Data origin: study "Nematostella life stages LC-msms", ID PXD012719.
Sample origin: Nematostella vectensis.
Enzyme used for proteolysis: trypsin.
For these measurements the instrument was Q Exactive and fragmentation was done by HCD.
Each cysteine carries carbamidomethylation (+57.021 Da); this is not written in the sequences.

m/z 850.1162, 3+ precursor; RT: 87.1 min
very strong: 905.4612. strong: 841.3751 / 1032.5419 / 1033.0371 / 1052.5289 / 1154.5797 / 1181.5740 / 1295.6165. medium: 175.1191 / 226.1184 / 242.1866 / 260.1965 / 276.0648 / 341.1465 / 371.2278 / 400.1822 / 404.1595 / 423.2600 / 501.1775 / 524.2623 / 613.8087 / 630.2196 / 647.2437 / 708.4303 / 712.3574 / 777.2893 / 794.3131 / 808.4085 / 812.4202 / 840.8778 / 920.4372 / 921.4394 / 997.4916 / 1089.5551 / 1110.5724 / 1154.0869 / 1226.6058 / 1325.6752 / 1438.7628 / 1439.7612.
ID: IKENPNEATLLVCDKDTLAYLK 90%
PTMs: only the fixed ones | Chemical formula: C112H186N28O37S | Precursor mass error: +0.5 ppm | Explained intensity: 40% | From protein: PDZ domain-containing protein (NEMVEDRAFT_v1g29735, A7S1S4) | Location: 63-84 | Protein's organism: Nematostella vectensis | Precursor neutral mass: 2547.327 Da
Ion assignments: y2 260.1965; y3 423.2600; y6 708.4303; y10 1226.6058; y10²⁺ 613.8087; y11 1325.6752; y12 1438.7628; y18²⁺ 1032.5419; y19²⁺ 1089.5551; y20²⁺ 1154.0869; y21³⁺ 812.4202; b2 242.1866; b3 371.2278; b9 997.4916; b10 1110.5724; internal ENP 341.1465; y18²⁺+i 1033.0371; y20²⁺+i 1154.5797; y12+i 1439.7612
Probably mixed in: CDKNEFPGNLWYR [z=2] - y1 175.1191; b2 276.0648; b3 404.1595; y3 524.2623; b5 647.2437; b6 794.3131; y6 808.4085; y7 905.4612; y8 1052.5289; y9 1181.5740; y10 1295.6165